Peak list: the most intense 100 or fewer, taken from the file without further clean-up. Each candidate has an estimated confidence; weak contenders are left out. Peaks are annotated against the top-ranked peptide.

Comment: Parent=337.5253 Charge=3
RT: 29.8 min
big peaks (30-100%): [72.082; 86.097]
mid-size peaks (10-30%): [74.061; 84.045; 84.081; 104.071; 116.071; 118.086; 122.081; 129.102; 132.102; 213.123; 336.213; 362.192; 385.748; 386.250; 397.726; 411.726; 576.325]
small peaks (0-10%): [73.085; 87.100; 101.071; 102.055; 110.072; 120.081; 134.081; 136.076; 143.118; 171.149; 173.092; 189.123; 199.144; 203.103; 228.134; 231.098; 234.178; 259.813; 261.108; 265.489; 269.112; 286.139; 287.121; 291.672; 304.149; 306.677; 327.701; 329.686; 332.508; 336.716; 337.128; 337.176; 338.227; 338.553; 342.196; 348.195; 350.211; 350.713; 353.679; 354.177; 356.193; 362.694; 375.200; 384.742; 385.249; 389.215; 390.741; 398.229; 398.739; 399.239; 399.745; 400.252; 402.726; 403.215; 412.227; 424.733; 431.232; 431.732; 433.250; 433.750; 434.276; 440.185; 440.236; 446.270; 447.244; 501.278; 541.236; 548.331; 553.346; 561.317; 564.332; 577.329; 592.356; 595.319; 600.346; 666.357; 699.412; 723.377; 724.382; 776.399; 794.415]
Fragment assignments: 118.09 -> y1; 189.12 -> y2; 390.74 -> y7++; 231.10 -> b2; 595.32 -> b5; 723.38 -> b6; 362.19 -> b6++; 411.73 -> b7++; 447.24 -> b8++; 353.68 -> b6-NH3++; 403.22 -> b7-NH3++; 74.06 -> a1; 203.10 -> a2; 72.08 -> immonium V; 84.05 -> immonium E-H2O; 84.08 -> immonium K-NH3; 101.07 -> immonium Q; 102.06 -> immonium E; 110.07 -> immonium H; 73.09 -> immonium V iso1; 362.69 -> b6++ iso1; 412.23 -> b7++ iso1; 724.38 -> b6 iso1
Peptide call: TEKHVQVAV
Probability correct: 0.95
Alternatives: none in contention
PTMs: none
Error: -1.6 ppm
Intensity explained: 36%
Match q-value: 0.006
Protein: S-phase kinase-associated protein 2 (SKP2, Q13309)
Position in protein: 270-278
Observed mass: 1009.554 Da

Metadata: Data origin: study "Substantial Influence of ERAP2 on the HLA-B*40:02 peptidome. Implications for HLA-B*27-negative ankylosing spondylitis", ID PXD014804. In terms of species, the sample is from Homo sapiens. Sample details: strain: HMy2.C1R transfected with HLA-B*40:02; material: B lymphoblastoid cells; extract: HLA class I-bound peptides (W6/32 immunoaffinity, acid elution). Enzyme: none (no digestion step). Spectra were acquired by HCD fragmentation; the instrument was Q Exactive.